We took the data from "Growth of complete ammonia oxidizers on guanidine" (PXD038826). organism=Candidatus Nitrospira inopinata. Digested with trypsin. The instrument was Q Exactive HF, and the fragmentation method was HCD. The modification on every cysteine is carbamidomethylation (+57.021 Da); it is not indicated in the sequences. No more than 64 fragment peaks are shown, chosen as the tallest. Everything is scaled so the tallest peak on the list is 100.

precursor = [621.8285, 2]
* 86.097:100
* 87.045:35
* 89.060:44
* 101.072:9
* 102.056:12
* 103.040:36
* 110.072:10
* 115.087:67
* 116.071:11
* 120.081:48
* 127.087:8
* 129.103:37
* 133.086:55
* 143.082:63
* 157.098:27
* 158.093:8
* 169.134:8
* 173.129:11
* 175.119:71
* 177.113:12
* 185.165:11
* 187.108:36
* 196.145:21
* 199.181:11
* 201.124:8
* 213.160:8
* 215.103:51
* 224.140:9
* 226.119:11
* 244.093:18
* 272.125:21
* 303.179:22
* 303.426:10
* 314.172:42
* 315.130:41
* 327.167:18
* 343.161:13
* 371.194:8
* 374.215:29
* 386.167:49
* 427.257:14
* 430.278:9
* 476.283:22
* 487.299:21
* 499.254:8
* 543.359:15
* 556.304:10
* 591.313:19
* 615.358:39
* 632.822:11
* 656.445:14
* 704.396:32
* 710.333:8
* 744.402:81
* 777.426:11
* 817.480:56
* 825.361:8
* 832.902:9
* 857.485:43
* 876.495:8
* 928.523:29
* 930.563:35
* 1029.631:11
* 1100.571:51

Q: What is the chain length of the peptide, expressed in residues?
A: Residues: 11.

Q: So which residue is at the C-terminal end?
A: R, that is, arginine.

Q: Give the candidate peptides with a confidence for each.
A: [Carbamyl]-VGDALEQLAQR
Chance of being right: 90%

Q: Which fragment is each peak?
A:
ion	m/z
imm. L/I	86.10
imm. Q	101.07
imm. E	102.06
a1	115.09
b1	143.08
y1-NH3	158.09
y1	175.12
internal-GDA	244.09
y2	303.18
internal-ALE	314.17
b3	315.13
internal-LEQ	371.19
y3	374.22
b4	386.17
y4	487.30
b5	499.25
y5	615.36
y6	744.40
y7	857.49
y8	928.52
y10	1100.57

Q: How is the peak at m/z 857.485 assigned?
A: The ion y7 gives the peak at m/z 857.485; it corresponds to the last 7 residues (LEQLAQR), charge 1+.

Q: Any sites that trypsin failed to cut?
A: Missed cleavages: none.